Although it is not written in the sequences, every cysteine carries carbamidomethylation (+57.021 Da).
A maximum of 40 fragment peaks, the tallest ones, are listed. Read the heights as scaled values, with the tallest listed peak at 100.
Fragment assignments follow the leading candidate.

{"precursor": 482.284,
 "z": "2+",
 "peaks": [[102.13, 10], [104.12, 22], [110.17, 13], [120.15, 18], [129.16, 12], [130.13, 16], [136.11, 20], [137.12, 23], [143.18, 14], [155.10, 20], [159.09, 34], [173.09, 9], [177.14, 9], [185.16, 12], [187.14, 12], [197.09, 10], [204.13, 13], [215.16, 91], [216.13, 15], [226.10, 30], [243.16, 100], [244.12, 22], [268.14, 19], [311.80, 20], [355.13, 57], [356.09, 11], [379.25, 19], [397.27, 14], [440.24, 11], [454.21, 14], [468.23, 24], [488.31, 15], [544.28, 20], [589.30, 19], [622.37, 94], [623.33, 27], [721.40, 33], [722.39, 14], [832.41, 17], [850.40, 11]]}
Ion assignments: b2 = 243.16; y5 = 622.37; a2 = 215.16; y6 = 721.40; y5 isotope = 623.33; y1-H2O = 137.12; y1 = 155.10; y5++ = 311.80; y2 = 268.14; y3-H2O = 379.25; y7-H2O = 832.41; y3 = 397.27; y6 isotope = 722.39; y7 = 850.40
Peptide: LEVPQEIK(+8.01) - 0.99
Theoretical neutral mass: 962.5528 Da | Share of listed intensity explained: 52% | Order taken from the database: P4-Q5

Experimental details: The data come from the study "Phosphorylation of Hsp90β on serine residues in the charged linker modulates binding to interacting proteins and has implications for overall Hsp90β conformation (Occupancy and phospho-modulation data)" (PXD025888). The analysed material came from Homo sapiens. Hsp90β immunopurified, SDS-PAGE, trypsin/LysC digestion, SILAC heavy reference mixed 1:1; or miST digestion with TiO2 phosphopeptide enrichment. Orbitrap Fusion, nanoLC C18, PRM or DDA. The instrument in this experiment was Orbitrap Fusion. MS2 resolution: low (0.5 m/z tolerance).